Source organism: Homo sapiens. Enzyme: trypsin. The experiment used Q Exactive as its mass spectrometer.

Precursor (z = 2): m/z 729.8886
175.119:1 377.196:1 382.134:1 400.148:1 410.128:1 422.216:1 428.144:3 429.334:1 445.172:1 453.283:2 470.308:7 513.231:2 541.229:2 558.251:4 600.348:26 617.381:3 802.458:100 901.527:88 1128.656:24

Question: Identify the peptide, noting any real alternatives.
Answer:
- DGSANLVGQFPVVR (very strong)

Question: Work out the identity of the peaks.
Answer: 175.119 (y1+); 428.144 (b5-NH3+); 445.172 (b5+); 453.283 (y4-NH3+); 470.308 (y4+); 541.229 (b6-NH3+); 558.251 (b6+); 600.348 (y11++); 617.381 (y5+); 802.458 (y7+); 901.527 (y8+); 1128.656 (y10+)

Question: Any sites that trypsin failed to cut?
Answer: None present.